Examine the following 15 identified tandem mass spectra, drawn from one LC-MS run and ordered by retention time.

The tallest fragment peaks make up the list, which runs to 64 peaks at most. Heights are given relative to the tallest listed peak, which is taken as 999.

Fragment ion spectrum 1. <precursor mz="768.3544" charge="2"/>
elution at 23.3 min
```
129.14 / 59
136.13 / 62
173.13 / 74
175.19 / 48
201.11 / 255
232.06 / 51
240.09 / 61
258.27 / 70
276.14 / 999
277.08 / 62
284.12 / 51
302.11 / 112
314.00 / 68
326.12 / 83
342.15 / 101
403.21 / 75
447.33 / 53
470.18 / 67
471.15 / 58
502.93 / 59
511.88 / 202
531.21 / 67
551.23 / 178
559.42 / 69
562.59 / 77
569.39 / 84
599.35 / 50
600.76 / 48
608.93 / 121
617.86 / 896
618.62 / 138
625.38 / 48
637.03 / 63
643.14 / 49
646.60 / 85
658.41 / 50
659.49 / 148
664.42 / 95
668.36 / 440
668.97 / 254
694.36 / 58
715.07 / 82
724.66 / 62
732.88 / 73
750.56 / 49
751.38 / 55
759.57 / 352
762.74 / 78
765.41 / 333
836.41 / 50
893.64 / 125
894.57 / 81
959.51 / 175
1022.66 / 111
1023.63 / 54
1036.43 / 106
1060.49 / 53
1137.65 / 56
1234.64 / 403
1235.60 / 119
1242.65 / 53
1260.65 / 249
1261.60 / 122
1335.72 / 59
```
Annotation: 175.19 [y1 +R]; 276.14 [y2 +T]; 551.23 [y4 +C(cam)D]; 664.42 [y5 +I]; 765.41 [y6 +T]; 893.64 [y7 +K]; 447.33 [y7++]; 1022.66 [y8 +E]; 511.88 [y8++]; 1137.65 [y9 +D]; 569.39 [y9++]; 1234.64 [y10 +P]; 617.86 [y10++]; 1335.72 [y11 +T]; 668.36 [y11++]; 732.88 [y12++ +E]; 201.11 [b2 +AE]; 302.11 [b3 +T]; 643.14 [b6 +PDE]; 1260.65 [b11]; 258.27 [y2-H2O]; 608.93 [y10-H2O++]; 659.49 [y11-H2O++]; 284.12 [b3-H2O]; 625.38 [b6-H2O]; 1242.65 [b11-H2O]; 173.13 [a2]; 759.57 [precursor-H2O++]; 894.57 [y7 M+1]; 1023.63 [y8 M+1]; 1235.60 [y10 M+1]; 1261.60 [b11 M+1]
Rank 1: AETPDEKTIC(cam)DTR - 99%
Modifications: carbamidomethylation on C10

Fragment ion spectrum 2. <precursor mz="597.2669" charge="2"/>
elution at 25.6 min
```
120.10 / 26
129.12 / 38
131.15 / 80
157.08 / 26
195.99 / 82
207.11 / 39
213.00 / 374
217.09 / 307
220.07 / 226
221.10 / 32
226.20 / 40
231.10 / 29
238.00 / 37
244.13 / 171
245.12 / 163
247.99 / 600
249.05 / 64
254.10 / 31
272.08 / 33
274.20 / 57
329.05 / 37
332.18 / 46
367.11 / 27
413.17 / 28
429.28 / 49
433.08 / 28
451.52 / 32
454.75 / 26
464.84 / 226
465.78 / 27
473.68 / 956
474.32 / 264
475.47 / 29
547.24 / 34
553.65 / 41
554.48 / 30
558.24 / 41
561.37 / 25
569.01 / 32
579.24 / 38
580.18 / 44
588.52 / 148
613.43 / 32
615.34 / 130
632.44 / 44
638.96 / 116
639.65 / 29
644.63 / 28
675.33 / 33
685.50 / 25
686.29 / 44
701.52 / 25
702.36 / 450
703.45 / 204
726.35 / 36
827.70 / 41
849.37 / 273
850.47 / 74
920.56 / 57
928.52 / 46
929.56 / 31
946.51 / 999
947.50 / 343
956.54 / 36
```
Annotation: 244.13 [y2 +PK]; 429.28 [y4 +NA]; 558.24 [y5 +E]; 615.34 [y6 +G]; 702.36 [y7 +S]; 849.37 [y8 +F]; 946.51 [y9 +P]; 473.68 [y9++]; 247.99 [b2 +SC(cam)]; 579.24 [b5 +PFS]; 129.12 [y1-H2O]; 226.20 [y2-H2O]; 928.52 [y9-H2O]; 464.84 [y9-H2O++]; 220.07 [a2]; 588.52 [precursor-H2O++]; 120.10 [imm F]; 703.45 [y7 M+1]; 850.47 [y8 M+1]; 929.56 [y9-H2O M+1]; 947.50 [y9 M+1]
Rank 1: SC(cam)PFSGENAPK - 99%
Modifications: carbamidomethylation on C2
Taxon: Methylorubrum extorquens

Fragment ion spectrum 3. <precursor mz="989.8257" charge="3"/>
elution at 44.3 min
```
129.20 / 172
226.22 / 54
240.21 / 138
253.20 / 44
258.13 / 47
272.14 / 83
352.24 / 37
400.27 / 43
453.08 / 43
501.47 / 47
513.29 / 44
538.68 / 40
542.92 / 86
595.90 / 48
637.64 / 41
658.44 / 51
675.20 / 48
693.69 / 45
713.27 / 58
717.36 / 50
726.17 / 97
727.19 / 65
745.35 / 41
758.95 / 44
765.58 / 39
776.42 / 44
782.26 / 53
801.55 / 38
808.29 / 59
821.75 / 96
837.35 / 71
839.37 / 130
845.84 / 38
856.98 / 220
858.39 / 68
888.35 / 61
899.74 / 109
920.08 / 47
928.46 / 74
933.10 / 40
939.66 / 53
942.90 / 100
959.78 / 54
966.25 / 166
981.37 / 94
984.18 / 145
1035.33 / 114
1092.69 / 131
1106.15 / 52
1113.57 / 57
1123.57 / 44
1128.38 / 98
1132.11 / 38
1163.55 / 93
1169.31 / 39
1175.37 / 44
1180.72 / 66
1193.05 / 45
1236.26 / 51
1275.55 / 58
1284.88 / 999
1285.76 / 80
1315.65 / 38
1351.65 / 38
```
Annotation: 821.75 [y16++]; 1035.33 [y20++]; 1092.69 [y21++ +D]; 1128.38 [y22++ +A]; 1236.26 [y24++ +SE]; 1284.88 [y25++ +P]; 856.98 [y25+++]; 899.74 [y26+++ +K]; 942.90 [y27+++ +E]; 966.25 [y28+++ +A]; 272.14 [b3 +AAE]; 400.27 [b4 +K]; 713.27 [b7 +PSE]; 1351.65 [y13-NH3]; 240.21 [b5-H2O++]; 984.18 [precursor-H2O+++]
Rank 1: AAEKPSEADAKVESDAAEAAREPVLEAGR - 90%
Modifications: none
Taxon: Methylorubrum extorquens

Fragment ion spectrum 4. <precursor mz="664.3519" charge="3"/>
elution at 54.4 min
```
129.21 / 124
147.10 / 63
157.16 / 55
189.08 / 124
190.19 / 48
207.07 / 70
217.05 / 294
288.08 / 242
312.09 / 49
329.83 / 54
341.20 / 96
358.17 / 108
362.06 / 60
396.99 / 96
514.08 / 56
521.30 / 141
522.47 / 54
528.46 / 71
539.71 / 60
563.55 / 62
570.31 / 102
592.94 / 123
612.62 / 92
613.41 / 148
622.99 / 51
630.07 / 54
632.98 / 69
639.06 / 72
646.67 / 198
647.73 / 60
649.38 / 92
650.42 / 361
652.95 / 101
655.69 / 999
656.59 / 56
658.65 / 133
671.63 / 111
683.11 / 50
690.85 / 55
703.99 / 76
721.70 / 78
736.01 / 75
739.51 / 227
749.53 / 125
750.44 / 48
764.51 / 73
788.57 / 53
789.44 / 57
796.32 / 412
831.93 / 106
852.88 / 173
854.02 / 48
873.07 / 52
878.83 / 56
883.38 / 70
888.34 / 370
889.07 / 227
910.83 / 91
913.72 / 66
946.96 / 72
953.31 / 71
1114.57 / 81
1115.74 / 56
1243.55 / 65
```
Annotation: 521.30 [y5]; 650.42 [y6 +E]; 749.53 [y7 +V]; 796.32 [y14++]; 852.88 [y15++ +L]; 888.34 [y16++ +A]; 217.05 [b2 +SE]; 288.08 [b3 +A]; 1114.57 [b10]; 671.63 [b12++ +KV]; 736.01 [b13++ +E]; 157.16 [y1-H2O]; 189.08 [a2]; 739.51 [y13++ or b7-H2O]; 658.65 [precursor-H2O+++]; 522.47 [y5 M+1]; 750.44 [y7 M+1]; 1115.74 [b10 M+1]
Rank 1: SEALLSRVEEKVESASTR - 90%
Modifications: none

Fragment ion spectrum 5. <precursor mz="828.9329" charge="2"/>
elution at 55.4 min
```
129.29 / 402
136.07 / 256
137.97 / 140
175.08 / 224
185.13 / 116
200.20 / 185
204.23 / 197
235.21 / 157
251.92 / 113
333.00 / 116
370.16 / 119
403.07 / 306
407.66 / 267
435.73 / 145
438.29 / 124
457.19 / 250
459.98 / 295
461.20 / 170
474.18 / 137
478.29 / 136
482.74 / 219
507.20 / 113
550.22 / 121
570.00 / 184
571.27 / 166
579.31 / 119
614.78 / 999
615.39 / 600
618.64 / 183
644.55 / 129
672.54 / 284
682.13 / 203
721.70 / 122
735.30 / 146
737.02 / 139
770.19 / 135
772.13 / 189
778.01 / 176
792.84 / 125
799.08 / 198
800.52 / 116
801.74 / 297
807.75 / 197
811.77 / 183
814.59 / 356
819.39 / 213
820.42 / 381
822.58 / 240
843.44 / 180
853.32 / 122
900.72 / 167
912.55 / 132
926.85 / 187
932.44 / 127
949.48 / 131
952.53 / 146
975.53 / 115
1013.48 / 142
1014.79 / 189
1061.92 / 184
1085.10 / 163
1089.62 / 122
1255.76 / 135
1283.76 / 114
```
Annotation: 175.08 [y1 +R]; 814.59 [y7]; 672.54 [y12++]; 737.02 [y13++ +E]; 185.13 [b2 +AL]; 615.39 [b6]; 843.44 [b8 +LD]; 912.55 [y8-NH3]; 614.78 [y11++ or y5]; 820.42 [precursor-H2O++]
Rank 1: ALEDGELDAEAIVRR - 90%
Modifications: none
Taxon: Methylorubrum extorquens

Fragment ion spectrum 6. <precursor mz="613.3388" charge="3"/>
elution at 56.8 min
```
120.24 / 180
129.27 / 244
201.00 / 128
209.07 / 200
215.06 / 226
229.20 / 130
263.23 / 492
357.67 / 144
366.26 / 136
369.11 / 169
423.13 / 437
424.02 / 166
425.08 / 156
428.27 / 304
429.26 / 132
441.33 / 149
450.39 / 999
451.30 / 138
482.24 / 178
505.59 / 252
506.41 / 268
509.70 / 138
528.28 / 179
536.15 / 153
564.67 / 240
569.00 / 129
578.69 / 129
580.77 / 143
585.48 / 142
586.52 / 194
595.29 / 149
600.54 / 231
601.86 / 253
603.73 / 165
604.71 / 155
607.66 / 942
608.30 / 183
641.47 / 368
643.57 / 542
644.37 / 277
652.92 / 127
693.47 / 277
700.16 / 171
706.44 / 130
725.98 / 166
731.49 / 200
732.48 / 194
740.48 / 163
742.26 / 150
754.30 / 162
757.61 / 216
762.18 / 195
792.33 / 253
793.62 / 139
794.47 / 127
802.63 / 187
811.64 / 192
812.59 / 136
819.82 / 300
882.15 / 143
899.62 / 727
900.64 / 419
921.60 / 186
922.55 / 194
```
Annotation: 731.49 [y6]; 802.63 [y7 +A]; 899.62 [y8 +P]; 450.39 [y8++]; 564.67 [y10++ +VE]; 643.57 [y12++ +SA]; 700.16 [y13++ +I]; 757.61 [y14++ +D]; 693.47 [b7-H2O]; 607.66 [precursor-H2O+++]; 900.64 [y8 M+1]
Rank 1: QPVDISAVEPASEIVKR - 99%
Modifications: none
Taxon: Methylorubrum extorquens

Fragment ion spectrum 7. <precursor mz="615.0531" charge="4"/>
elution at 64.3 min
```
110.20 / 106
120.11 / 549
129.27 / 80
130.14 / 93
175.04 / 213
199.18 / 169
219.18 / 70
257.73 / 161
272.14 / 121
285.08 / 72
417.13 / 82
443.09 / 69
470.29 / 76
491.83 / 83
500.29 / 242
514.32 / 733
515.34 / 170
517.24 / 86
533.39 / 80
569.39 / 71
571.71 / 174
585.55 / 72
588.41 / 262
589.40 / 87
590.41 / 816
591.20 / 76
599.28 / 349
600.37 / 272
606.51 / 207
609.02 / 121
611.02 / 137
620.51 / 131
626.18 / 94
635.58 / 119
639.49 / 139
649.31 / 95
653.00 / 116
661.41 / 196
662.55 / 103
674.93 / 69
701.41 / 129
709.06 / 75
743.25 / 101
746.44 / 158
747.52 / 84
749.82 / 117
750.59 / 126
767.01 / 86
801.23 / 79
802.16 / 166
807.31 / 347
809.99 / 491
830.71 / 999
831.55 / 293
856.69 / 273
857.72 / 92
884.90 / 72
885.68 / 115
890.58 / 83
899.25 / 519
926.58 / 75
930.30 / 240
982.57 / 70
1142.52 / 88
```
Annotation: 175.04 [y1 +R]; 417.13 [y3 +LE]; 514.32 [y4 +P]; 257.73 [y4++]; 661.41 [y5 +F]; 926.58 [y8 +AGH]; 749.82 [y12++]; 807.31 [y13++ +D]; 856.69 [y14++ +V]; 930.30 [y15++ +F]; 620.51 [y15+++]; 272.14 [b2 +RD]; 500.29 [b4 +PM]; 599.28 [b5 +V]; 746.44 [b6 +F]; 802.16 [b13++]; 830.71 [b14++ +G]; 899.25 [b15++ +H]; 110.20 [imm H]; 120.11 [imm F]; 515.34 [y4 M+1]; 662.55 [y5 M+1]; 747.52 [b6 M+1]
Rank 1: RDPMVFVDNDRWAGHFPLER - 99%
Modifications: none
Taxon: Methylorubrum extorquens

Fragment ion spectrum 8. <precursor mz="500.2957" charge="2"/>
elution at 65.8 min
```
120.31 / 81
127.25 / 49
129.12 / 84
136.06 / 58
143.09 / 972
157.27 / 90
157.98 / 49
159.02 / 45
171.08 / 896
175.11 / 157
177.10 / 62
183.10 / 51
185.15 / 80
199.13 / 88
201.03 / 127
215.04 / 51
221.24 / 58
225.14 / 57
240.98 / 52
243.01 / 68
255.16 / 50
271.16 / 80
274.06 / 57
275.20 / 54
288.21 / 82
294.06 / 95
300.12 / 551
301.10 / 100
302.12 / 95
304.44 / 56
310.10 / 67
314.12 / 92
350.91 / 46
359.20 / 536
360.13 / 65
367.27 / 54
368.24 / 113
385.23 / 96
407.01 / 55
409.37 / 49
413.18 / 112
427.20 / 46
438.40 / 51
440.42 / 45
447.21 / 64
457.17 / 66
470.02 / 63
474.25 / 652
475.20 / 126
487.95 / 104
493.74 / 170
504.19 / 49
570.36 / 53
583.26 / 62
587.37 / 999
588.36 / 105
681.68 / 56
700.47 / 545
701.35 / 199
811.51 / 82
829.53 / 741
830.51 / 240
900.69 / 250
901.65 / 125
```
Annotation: 175.11 [y1 +R]; 288.21 [y2 +L]; 359.20 [y3 +A]; 474.25 [y4 +D]; 587.37 [y5 +L]; 700.47 [y6 +L]; 350.91 [y6++]; 829.53 [y7 +E]; 171.08 [b2 +VA]; 300.12 [b3 +E]; 413.18 [b4 +L]; 271.16 [y2-NH3]; 457.17 [y4-NH3]; 570.36 [y5-NH3]; 811.51 [y7-H2O]; 143.09 [a2]; 385.23 [a4]; 360.13 [y3 M+1]; 475.20 [y4 M+1]; 588.36 [y5 M+1]; 701.35 [y6 M+1]; 830.51 [y7 M+1]
Rank 1: VAELLDALR - 99%
Modifications: none
Taxon: Methylorubrum extorquens

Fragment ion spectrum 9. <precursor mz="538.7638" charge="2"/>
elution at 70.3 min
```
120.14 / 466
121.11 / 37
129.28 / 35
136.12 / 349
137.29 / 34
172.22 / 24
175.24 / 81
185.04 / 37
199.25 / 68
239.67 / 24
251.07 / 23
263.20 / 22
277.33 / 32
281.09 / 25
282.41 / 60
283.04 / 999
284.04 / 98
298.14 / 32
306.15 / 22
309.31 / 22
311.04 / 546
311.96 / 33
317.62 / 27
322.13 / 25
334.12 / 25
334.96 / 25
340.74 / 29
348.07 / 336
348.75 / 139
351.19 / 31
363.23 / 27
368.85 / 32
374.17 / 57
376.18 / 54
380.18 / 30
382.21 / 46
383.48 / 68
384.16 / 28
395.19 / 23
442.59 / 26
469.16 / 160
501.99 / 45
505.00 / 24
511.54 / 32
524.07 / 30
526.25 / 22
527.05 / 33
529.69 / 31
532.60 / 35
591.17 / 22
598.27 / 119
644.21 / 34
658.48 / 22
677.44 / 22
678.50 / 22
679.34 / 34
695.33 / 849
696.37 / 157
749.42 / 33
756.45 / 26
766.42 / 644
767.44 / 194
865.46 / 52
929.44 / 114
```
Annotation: 175.24 [y1 +R]; 322.13 [y2 +F]; 469.16 [y3 +F]; 598.27 [y4 +E]; 695.33 [y5 +P]; 348.07 [y5++]; 766.42 [y6 +A]; 929.44 [y7 +Y]; 311.04 [b2 +FY]; 382.21 [b3 +A]; 749.42 [y6-NH3]; 283.04 [a2]; 136.12 [imm Y]; 696.37 [y5 M+1]; 767.44 [y6 M+1]
Rank 1: FYAPEFFR - 99%
Modifications: none

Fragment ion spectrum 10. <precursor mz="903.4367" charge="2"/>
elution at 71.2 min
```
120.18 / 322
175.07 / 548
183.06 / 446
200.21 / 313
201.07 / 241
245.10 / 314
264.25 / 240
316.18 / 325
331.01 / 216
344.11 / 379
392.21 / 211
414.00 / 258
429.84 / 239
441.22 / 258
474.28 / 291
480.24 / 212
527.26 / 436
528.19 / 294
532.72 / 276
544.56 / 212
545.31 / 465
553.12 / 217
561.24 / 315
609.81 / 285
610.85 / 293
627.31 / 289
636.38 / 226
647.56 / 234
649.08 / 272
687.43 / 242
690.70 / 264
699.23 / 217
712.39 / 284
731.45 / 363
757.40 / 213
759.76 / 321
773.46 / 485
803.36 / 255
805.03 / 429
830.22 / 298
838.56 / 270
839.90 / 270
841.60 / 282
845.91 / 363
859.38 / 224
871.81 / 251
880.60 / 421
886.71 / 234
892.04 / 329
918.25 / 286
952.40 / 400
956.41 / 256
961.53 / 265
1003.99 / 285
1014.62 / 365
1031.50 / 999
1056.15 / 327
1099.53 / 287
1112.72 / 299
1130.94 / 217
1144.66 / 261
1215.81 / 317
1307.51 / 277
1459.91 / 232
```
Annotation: 175.07 [y1 +R]; 561.24 [y5]; 731.45 [y7 +VA]; 1031.50 [y10 +AND]; 1144.66 [y11 +L]; 1215.81 [y12 +A]; 1459.91 [y14 +DE]; 200.21 [b2 +AQ]; 183.06 [b2-NH3]; 757.40 [b7-H2O]; 120.18 [imm F]
Rank 1: AQFDEALANDVAGEVTR - 99%
Modifications: none

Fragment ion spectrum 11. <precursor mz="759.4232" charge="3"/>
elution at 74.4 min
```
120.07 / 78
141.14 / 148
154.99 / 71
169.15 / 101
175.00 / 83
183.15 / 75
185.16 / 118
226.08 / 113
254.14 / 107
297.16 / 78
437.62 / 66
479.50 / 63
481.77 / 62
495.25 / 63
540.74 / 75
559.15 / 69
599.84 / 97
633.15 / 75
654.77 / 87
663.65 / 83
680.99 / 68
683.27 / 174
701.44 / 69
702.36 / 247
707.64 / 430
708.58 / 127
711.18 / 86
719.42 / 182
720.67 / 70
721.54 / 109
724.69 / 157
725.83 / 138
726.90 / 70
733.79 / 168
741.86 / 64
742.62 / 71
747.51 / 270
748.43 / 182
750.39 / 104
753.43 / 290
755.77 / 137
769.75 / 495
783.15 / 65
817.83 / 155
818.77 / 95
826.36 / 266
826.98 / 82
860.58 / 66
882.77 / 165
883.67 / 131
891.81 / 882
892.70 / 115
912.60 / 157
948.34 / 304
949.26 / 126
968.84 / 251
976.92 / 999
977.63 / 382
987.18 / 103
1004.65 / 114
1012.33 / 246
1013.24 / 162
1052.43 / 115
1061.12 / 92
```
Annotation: 769.75 [y15++]; 826.36 [y16++ +I]; 891.81 [y17++ +M]; 948.34 [y18++ +L]; 976.92 [y19++ +G]; 1012.33 [y20++ +A]; 707.64 [y21+++ +P]; 254.14 [b3 +VGP]; 495.25 [b6 +AGL]; 719.42 [b15++]; 977.63 [y9-H2O]; 226.08 [a3]; 297.16 [a4]; 683.27 [y7 or y13++]; 753.43 [precursor-H2O+++]
Rank 1: VGPAGLMIGDVAAERRPAGVLLN - 90%
Modifications: none
Taxon: Methylorubrum extorquens

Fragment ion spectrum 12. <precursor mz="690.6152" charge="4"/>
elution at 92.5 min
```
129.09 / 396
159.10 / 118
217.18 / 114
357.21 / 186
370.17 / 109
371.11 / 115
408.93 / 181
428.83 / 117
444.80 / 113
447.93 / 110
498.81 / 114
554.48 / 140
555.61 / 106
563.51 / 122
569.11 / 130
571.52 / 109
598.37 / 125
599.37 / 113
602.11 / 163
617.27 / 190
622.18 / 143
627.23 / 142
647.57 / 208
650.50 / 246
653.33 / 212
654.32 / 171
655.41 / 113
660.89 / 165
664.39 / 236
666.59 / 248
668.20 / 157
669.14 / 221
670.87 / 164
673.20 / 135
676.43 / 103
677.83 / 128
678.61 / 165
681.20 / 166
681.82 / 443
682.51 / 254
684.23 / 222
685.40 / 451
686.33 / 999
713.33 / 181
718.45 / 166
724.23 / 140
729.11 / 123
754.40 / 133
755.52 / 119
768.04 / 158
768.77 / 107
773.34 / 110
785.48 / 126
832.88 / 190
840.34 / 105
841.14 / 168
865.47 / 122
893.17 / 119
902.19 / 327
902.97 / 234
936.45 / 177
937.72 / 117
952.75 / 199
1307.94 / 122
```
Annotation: 357.21 [y3 +LPK]; 865.47 [y8]; 936.45 [y9 +A]; 902.19 [y17++]; 952.75 [y18++ +T]; 785.48 [b7]; 428.83 [b8++ +A]; 129.09 [y1-H2O]; 563.51 [b11++ or y16-H2O+++]; 686.33 [precursor-H2O++++]; 159.10 [imm W]
Rank 1: KTPSGQWATPATLLEELAQAGHDLPK - 90%
Modifications: none
Taxon: Methylorubrum extorquens

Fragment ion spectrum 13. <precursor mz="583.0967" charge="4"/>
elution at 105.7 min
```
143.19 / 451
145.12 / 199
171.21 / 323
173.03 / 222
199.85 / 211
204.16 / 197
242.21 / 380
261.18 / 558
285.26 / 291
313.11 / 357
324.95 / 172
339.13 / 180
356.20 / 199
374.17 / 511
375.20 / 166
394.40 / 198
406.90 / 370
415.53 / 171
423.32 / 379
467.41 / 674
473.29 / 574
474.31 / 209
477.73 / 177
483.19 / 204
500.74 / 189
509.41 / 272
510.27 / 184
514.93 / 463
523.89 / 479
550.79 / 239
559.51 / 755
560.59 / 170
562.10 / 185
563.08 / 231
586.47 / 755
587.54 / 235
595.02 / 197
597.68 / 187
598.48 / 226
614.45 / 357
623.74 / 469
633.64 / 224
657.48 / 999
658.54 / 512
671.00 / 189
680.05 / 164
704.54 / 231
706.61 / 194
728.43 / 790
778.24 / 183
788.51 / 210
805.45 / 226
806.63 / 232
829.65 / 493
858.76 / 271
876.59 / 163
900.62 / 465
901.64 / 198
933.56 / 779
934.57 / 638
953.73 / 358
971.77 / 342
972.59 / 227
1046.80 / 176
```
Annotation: 204.16 [y2 +GK]; 261.18 [y3 +G]; 374.17 [y4 +L]; 473.29 [y5 +V]; 586.47 [y6 +L]; 657.48 [y7 +A]; 728.43 [y8 +A]; 829.65 [y9 +T]; 415.53 [y9++]; 900.62 [y10 +A]; 971.77 [y11 +A]; 173.03 [b2 +AT]; 423.32 [b4 +LH]; 704.54 [b7 +PLA]; 805.45 [b8 +T]; 876.59 [b9 +A]; 933.56 [b10 +G]; 467.41 [b10++]; 1046.80 [b11 +L]; 523.89 [b11++]; 559.51 [b12++ +A]; 595.02 [b13++ +A]; 623.74 [b14++ +G]; 680.05 [b15++ +L]; 671.00 [b15-H2O++]; 706.61 [b16-H2O++]; 145.12 [a2]; 375.20 [y4 M+1]; 474.31 [y5 M+1]; 587.54 [y6 M+1]; 658.54 [y7 M+1]; 901.64 [y10 M+1]; 972.59 [y11 M+1]
Rank 1: ATLHPLATAGLAAGLAATAALVLGGK - 99%
Modifications: none

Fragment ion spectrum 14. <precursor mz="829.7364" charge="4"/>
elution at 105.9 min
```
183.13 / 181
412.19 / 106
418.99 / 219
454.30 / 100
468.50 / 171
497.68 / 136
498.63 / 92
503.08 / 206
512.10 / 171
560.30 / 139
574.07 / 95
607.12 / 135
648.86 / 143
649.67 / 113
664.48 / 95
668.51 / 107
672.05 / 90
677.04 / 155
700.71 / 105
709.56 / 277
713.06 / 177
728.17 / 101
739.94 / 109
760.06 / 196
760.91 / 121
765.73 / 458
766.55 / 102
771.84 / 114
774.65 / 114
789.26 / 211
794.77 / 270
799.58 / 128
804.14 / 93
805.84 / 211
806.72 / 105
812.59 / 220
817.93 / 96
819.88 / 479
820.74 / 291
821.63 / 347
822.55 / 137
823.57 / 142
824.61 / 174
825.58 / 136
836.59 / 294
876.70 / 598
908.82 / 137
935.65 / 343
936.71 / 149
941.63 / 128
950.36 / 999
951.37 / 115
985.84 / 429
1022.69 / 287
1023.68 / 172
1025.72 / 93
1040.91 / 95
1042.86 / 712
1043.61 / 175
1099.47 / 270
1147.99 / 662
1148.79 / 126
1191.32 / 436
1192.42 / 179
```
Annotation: 713.06 [y12++]; 876.70 [y15++ +LTL]; 950.36 [y16++ +F]; 985.84 [y17++ +A]; 1042.86 [y18++ +N]; 1099.47 [y19++ +L]; 1147.99 [y20++ +P]; 1191.32 [y21++ +S]; 794.77 [y21+++]; 668.51 [b6]; 836.59 [b8 +PA]; 418.99 [b8++]; 935.65 [b9 +V]; 468.50 [b9++]; 1022.69 [b10 +S]; 512.10 [b10++]; 709.56 [b14++]; 765.73 [y20+++ or b7]; 936.71 [b9 M+1]; 1023.68 [b10 M+1]
Rank 1: LLRDLGPAVSPLNAFLTLQGIETLPLRIER - 90%
Modifications: none

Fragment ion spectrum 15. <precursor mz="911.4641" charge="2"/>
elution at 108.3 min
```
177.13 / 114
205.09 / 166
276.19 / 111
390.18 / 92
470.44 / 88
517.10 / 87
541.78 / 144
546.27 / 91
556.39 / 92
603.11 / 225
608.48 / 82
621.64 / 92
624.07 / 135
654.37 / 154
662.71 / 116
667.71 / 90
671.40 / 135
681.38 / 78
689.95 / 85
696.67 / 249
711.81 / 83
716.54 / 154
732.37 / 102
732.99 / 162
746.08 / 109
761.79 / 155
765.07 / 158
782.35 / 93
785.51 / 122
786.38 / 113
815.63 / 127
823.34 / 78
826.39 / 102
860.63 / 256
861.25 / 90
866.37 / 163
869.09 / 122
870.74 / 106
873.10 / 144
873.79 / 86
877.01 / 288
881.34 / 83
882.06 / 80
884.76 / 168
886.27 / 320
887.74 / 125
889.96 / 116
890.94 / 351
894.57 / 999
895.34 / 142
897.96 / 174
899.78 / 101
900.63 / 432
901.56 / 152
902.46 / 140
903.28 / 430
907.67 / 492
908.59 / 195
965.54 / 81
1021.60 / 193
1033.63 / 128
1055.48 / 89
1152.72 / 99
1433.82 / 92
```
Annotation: 907.67 [y8]; 205.09 [b2 +GF]; 276.19 [b3 +A]; 390.18 [b4 +N]; 671.40 [b7 +PIA]; 654.37 [b7-NH3]; 785.51 [b8-NH3]; 177.13 [a2]; 903.28 [precursor-NH3++]; 908.59 [y8 M+1]
Rank 1: GFANPIAMIGSLAMC(cam)LR - 90%
Modifications: carbamidomethylation on C15
Taxon: Methylorubrum extorquens

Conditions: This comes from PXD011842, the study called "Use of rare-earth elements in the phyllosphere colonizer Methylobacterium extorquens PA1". The sample was taken from Methylorubrum extorquens PA1. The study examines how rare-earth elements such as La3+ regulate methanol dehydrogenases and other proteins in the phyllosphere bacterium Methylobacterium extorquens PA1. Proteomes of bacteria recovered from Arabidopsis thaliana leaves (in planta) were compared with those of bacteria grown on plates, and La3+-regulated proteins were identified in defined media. The digesting enzyme was trypsin. Tandem mass spectra were obtained on Orbitrap Fusion by means of HCD fragmentation. Fragment m/z values are accurate only to about 0.5.